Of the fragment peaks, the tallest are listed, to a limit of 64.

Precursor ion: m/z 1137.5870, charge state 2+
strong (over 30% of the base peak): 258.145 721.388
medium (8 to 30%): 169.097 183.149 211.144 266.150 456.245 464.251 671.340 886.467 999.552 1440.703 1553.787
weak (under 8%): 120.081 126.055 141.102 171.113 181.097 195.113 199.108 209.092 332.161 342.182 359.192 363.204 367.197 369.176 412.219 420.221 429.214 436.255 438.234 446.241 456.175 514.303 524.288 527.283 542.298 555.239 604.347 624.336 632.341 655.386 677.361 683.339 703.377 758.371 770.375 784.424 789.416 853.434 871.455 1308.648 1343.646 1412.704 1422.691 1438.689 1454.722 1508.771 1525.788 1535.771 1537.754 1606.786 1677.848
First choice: IPPFSLESKPDENVPPAPTPAA (99%)
Formula: C104H160N24O33
Theoretical neutral mass: 2273.1580 Da
Precursor error: +0.7 ppm
Share of listed intensity explained: 79%
Bond coverage: 13 of 21
Protein: Polymerase delta-interacting protein 2 isoform X1 (LOC118274445, A0A9R0DCM4)
Stretches of unproven order: I1-P2, P3-S5, P10-N13, P20-A22
Assignments: imm. F (120.081), internal PA-CO (141.102), internal PA (169.097), internal PT-CO (171.113), internal PT-H2O (181.097), a2 (183.149), internal PP (195.113), internal PT (199.108), b2 (211.144), y3 (258.145), internal PPA (266.150), internal PFS (332.161), internal PPF (342.182), y4 (359.192), internal PPAP (363.204), internal PAPT (367.197), internal PPFS (429.214), y5-H2O (438.234), internal PDEN (456.175), y5 (456.245), internal PPAPT (464.251), a5 (514.303), b5-H2O (524.288), y6 (527.283), b5 (542.298), internal PDENV (555.239), y7 (624.336), b6 (655.386), internal PPFSLE (671.340), y8-H2O (703.377), y8 (721.388), b7 (784.424), b8 (871.455), b9 (999.552), b13 (1454.722), a14 (1525.788), b14-H2O (1535.771), b14 (1553.787)

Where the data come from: Organisms in this study: Spodoptera frugiperda and Trichoplusia ni. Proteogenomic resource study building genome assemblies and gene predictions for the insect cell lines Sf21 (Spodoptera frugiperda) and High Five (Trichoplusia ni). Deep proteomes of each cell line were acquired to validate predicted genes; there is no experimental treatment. The sample: strain: Sf21; material: cells; extract: tryptic peptides, high pH reversed-phase prefractionated; method: MaxQuant Andromeda peak list, HCD FTMS. Enzyme: trypsin. Charge deconvolution was applied to those fragments whose charge was readable.